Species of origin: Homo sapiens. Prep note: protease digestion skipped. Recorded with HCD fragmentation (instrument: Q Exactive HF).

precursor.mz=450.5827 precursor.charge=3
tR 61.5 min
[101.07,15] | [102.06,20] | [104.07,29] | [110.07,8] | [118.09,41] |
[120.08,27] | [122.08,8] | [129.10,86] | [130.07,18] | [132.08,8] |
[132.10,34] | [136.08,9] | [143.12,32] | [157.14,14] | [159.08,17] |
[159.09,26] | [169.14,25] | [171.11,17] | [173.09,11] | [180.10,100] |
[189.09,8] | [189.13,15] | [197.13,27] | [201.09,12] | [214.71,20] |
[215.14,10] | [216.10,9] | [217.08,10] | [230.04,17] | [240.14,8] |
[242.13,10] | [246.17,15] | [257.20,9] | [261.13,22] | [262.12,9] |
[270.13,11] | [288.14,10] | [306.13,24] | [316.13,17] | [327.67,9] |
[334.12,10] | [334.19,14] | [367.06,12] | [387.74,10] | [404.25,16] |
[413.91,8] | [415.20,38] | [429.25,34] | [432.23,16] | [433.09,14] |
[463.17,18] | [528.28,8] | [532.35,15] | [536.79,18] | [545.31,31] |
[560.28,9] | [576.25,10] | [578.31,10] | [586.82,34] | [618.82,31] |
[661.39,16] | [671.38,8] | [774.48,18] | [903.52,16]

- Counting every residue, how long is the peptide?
  Residue count: 11.

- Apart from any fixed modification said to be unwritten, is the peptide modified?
  Yes; oxidation on M2.

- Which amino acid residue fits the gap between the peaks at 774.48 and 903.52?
  With a residue mass of 129.04, glutamate (E) matches the gap of 129.04.

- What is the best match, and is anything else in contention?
  LM(ox)WELEKKSAV
Confidence in the match: almost certain

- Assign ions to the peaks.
  102.06 → immonium E
118.09 → y(1)
159.09 → immonium W
171.11 → y(2)-H2O
189.13 → y(2)
197.13 → b(2)-CH4SO
261.13 → b(2)
387.74 → y(7)++
404.25 → y(4)
429.25 → precursor-CH4SO+++
463.17 → M(ox)WE internal
532.35 → y(5)
536.79 → y(9)-NH3++
545.31 → y(9)++
576.25 → b(4)
586.82 → y(10)-CH4SO++
618.82 → y(10)++
661.39 → y(6)
774.48 → y(7)
903.52 → y(8)

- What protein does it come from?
  Eukaryotic translation initiation factor 3 subunit H (EIF3H, O15372), residues 214 to 224.